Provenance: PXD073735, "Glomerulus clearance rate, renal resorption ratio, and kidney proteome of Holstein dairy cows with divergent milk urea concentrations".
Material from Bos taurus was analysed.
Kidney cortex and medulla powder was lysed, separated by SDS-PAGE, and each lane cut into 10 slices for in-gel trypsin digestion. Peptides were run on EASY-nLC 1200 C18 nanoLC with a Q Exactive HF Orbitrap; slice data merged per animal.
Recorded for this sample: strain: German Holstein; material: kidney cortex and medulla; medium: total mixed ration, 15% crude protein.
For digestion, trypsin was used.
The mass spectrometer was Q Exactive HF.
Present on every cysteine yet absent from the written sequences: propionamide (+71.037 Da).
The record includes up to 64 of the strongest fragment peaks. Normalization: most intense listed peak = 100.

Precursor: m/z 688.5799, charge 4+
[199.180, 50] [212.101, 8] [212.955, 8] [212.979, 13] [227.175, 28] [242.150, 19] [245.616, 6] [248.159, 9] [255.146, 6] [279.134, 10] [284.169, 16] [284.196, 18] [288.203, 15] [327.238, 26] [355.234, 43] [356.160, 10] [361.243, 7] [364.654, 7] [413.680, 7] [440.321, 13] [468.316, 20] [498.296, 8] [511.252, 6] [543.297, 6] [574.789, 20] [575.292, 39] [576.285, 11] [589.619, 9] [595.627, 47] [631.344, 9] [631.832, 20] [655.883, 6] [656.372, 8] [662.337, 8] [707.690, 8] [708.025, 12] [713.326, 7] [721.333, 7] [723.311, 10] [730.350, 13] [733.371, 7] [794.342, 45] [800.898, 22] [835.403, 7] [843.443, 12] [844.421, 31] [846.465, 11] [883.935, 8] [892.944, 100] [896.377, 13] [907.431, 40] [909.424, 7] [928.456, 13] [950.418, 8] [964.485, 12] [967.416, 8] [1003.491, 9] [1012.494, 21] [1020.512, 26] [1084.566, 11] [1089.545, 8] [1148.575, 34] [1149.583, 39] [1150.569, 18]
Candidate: GGPAGSM(ox)GPPAAPSSFRPEDELEHLTK
Assignment confidence: 90%
Cleavages seen: 11 of 26
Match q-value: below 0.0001
Precursor neutral mass: 2750.290 Da
Peak assignments:
[199.180, 50](n/a) [212.101, 8](b_3) [212.955, 8](n/a) [212.979, 13](n/a) [227.175, 28](n/a) [242.150, 19](n/a) [245.616, 6](n/a) [248.159, 9](y_2) [255.146, 6](n/a) [279.134, 10](n/a) [284.169, 16](n/a) [284.196, 18](n/a) [288.203, 15](n/a) [327.238, 26](n/a) [355.234, 43](n/a) [356.160, 10](n/a) [361.243, 7](y_3) [364.654, 7](n/a) [413.680, 7](n/a) [440.321, 13](n/a) [468.316, 20](n/a) [498.296, 8](y_4) [511.252, 6](int. PAAPSS) [543.297, 6](n/a) [574.789, 20](n/a) [575.292, 39](int. PSSFR) [576.285, 11](n/a) [589.619, 9](n/a) [595.627, 47](y_15+++) [631.344, 9](n/a) [631.832, 20](n/a) [655.883, 6](n/a) [656.372, 8](n/a) [662.337, 8](n/a) [707.690, 8](y_19+++) [708.025, 12](y_19+++ isotope) [713.326, 7](n/a) [721.333, 7](n/a) [723.311, 10](n/a) [730.350, 13](n/a) [733.371, 7](n/a) [794.342, 45](n/a) [800.898, 22](y_13++) [835.403, 7](b_25+++) [843.443, 12](n/a) [844.421, 31](y_14++) [846.465, 11](n/a) [883.935, 8](y_15-H2O++) [892.944, 100](y_15++) [896.377, 13](b_11) [907.431, 40](n/a) [909.424, 7](n/a) [928.456, 13](y_16++) [950.418, 8](n/a) [964.485, 12](n/a) [967.416, 8](b_12) [1003.491, 9](y_18-H2O++) [1012.494, 21](y_18++) [1020.512, 26](n/a) [1084.566, 11](n/a) [1089.545, 8](y_20++) [1148.575, 34](n/a) [1149.583, 39](n/a) [1150.569, 18](n/a)